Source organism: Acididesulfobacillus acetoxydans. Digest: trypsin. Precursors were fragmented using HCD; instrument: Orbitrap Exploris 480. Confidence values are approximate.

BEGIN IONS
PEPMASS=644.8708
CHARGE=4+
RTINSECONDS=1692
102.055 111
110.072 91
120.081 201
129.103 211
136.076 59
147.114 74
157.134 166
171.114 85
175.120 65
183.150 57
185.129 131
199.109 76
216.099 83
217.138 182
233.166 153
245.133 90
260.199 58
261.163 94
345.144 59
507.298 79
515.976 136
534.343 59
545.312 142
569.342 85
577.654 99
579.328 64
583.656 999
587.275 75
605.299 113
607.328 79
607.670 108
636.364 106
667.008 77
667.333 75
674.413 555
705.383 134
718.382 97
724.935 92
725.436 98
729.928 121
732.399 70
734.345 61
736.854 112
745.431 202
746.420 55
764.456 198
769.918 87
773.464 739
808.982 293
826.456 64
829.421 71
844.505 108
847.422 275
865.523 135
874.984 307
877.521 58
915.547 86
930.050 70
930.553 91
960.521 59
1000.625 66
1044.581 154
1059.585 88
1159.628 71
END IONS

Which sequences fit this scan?
IFSQELEIAPTPLHNKGTVLQLK
Conf.: 0.99
Other possibilities: none

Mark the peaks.
m/z 773.464: y(14)++
m/z 674.413: y(12)++
m/z 808.982: y(15)++
m/z 847.422: b(7)
m/z 129.103: y(1)-H2O
m/z 120.081: imm F
m/z 764.456: y(14)-H2O++
m/z 157.134: internal-IA-CO
m/z 233.166: a(2)
m/z 515.976: y(14)+++
m/z 865.523: y(16)++
m/z 185.129: internal-IA
m/z 605.299: b(5)
m/z 102.055: imm E
m/z 725.436: y(13)++ M+1
m/z 718.382: b(6)
m/z 261.163: b(2)
m/z 724.935: y(13)++
m/z 930.553: y(17)++ M+1
m/z 110.072: imm H
m/z 569.342: y(10)++
m/z 171.114: internal-PT-CO
m/z 216.099: internal-SQ
m/z 199.109: internal-PT
m/z 147.114: y(1)
m/z 829.421: b(7)-H2O
m/z 930.050: y(17)++
m/z 1000.625: y(9)
m/z 345.144: internal-SQE
m/z 960.521: b(8)
m/z 260.199: y(2)
Further peaks fit a co-eluting peptide: IMEAVSIPVMAK/2 at m/z 644.86, with b(2) 245.133, y(5) 545.312, y(7) 745.431, y(8) 844.505, y(10) 1044.581